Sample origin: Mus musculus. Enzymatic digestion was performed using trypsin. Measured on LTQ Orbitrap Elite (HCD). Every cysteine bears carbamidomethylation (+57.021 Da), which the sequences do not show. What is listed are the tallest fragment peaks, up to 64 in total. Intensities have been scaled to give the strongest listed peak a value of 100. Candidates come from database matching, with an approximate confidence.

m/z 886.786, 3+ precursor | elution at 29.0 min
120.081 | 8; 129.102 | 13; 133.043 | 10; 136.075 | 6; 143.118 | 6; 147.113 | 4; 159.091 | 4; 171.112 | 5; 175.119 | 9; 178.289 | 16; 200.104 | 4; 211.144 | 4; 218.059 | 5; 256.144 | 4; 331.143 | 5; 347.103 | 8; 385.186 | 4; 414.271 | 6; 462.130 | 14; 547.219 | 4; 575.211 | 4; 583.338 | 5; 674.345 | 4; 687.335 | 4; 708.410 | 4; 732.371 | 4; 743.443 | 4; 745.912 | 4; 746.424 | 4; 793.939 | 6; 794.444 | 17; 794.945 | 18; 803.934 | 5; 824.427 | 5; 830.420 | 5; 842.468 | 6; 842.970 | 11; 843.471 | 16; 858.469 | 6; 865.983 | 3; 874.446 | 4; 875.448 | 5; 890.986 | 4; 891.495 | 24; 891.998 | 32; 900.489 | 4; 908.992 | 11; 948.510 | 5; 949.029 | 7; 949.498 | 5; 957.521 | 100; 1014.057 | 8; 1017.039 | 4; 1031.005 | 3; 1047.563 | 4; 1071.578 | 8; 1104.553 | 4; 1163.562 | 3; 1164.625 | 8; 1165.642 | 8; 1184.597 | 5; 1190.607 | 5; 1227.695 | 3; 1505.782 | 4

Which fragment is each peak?
y1 +R 175.119, y6 743.443, y7 +D 858.469, y10 +QLK 1227.695, y12 +YD 1505.782, y13^2+ +T 803.934, y15^2+ +PL 908.992, y16^2+ +P 957.521, y17^2+ +L 1014.057, y18^2+ +D 1071.578, y20^2+ +GE 1164.625, b2 +AV 171.112, b3 +C 331.143, y15-17^2+ 900.489, y16-18^2+ 948.510, a2 143.118, int. CGE 347.103, int. CGED 462.130, int. PPLTYD 687.335, imm(C(cam)) 133.043, imm(Y) 136.075

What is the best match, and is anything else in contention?
AVCGEDLPPLTYDQLKDLNLLDR [99%]

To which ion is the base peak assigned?
For m/z 957.521, the assignment is y16^2+: the last 16 residues (PPLTYDQLKDLNLLDR), charge 2+.

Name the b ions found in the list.
b2 and b3.

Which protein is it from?
Lanosterol 14-alpha demethylase (Cyp51a1, Q8K0C4), residues 343 to 365.

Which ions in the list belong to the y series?
y1, y6, y7, y10, y12, y13, y15, y16, y17, y18 and y20.